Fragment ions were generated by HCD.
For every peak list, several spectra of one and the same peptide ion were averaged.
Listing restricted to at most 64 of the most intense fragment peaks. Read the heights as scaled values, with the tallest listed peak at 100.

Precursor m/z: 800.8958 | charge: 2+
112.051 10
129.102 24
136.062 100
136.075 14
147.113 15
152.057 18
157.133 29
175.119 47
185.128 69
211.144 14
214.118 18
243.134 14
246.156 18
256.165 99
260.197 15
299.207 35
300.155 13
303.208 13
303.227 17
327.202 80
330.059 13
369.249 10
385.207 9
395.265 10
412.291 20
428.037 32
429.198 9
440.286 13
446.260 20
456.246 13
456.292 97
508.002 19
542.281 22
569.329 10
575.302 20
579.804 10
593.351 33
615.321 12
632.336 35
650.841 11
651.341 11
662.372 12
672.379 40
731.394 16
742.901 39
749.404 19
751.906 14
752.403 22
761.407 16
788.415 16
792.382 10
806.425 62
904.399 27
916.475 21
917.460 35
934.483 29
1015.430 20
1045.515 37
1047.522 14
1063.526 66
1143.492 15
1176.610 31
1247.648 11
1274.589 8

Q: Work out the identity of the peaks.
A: 175.119 y1 +R; 246.156 y2 +A; 456.292 y4 +PL; 593.351 y5 +H; 904.399 y8 +GSS(+79.97); 1274.589 y11 +LEQ; 185.128 b2 +LA; 256.165 b3 +A; 327.202 b4 +A; 440.286 b5 +L; 569.329 b6 +E; 662.372 y6-H3PO4; 749.404 y7-H3PO4; 806.425 y8-H3PO4; 934.483 y9-H3PO4; 1015.430 y9-NH3; 1063.526 y10-H3PO4; 1143.492 y10-H2O; 1176.610 y11-H3PO4; 1247.648 y12-H3PO4; 1047.522 b11-H3PO4; 157.133 a2; 299.207 a4; 412.291 a5; 751.906 p-H3PO4^2; 792.382 p-NH3^2; 211.144 internal PL; 214.118 internal AAA; 243.134 internal LE; 385.207 internal AALE; 752.403 p-H3PO4^2+i

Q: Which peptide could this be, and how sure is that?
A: LAAALEQGSS(+79.97)HPLAR
Confidence in the match: strong, 90%
Runners-up: LAAALEQGS(+79.97)SHPLAR - very weak, 10%
Same sequence; the site is what is uncertain.

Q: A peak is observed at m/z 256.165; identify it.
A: mz=256.165; ion=b3; description=the first 3 residues (LAA), charge 1+

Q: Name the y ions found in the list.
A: y1, y2, y4, y5, y8 and y11.